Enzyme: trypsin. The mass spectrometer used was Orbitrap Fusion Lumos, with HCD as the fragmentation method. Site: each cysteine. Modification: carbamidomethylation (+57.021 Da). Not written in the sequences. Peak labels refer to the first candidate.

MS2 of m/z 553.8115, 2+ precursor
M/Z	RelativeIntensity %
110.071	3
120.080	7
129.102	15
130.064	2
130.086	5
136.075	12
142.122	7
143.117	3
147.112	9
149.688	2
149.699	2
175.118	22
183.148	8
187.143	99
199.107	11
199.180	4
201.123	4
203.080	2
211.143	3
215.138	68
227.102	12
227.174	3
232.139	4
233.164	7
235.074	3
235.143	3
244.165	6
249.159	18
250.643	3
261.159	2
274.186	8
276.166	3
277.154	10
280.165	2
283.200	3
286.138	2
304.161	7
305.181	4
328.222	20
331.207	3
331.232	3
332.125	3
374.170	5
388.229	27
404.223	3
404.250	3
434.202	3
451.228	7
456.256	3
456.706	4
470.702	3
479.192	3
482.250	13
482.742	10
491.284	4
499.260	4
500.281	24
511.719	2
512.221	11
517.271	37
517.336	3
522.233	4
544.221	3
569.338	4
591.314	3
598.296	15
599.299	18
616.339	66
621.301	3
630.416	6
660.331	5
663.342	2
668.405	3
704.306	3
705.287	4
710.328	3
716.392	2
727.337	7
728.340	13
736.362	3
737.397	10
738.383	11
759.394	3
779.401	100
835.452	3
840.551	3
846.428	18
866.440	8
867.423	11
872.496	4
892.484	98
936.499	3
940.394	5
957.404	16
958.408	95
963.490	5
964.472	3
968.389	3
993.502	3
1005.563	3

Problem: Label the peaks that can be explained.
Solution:
* 779.401 = y7
* 187.143 = a2
* 892.484 = y8
* 215.138 = b2
* 616.339 = y6
* 517.271 = y5
* 388.229 = y4
* 175.118 = y1
* 328.222 = b3
* 249.159 = int(LY-CO)
* 136.075 = immonium Y
* 277.154 = int(LY)
* 499.260 = y5-H2O
* 491.284 = b4
* 232.139 = y2
* 199.180 = int(LL-CO)
* 1005.563 = y9
* 227.174 = int(LL)
* 331.207 = y3
* 286.138 = int(VEG)

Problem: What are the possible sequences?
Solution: TLLYVEGVGR, 99%